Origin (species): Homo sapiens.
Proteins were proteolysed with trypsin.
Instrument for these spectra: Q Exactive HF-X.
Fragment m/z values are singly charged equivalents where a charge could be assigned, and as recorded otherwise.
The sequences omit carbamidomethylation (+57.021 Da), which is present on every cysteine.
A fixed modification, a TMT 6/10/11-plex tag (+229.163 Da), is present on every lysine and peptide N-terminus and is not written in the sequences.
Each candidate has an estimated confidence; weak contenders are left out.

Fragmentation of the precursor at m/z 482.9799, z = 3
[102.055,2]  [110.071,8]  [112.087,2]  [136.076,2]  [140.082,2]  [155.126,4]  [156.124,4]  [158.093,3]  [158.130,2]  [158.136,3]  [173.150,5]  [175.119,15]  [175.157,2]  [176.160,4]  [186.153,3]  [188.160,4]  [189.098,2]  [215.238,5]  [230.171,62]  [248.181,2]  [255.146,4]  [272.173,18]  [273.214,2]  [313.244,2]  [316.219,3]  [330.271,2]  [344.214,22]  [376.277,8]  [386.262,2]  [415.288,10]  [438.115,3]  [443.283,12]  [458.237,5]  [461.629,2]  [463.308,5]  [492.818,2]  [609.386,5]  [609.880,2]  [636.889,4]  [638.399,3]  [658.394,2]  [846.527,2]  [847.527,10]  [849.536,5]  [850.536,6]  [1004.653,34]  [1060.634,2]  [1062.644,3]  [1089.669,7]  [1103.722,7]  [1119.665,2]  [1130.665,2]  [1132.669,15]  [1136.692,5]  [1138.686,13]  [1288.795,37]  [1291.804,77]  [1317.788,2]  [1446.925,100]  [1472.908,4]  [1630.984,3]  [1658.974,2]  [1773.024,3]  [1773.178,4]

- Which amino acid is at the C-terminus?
  K (lysine).

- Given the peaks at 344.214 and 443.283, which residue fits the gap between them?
  The match is valine (V): gap 99.069, residue mass 99.068.

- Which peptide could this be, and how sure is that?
  NVPSKSK [highly likely]

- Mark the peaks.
  1446.925 parent; 230.171 cleaved tag; 1004.653 y5; 344.214 b1; 443.283 b2; 415.288 a2; 376.277 y1; 1103.722 y6; 463.308 y2; 316.219 a1; 492.818 b5^2

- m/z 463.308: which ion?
  m/z 463.308: y2, the last 2 residues (SK), charge 1+.

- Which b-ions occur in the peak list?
  b1, b2 and b5.

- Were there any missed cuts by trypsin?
  Yes; the enzyme missed 1, after K5.

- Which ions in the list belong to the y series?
  y1, y2, y5 and y6.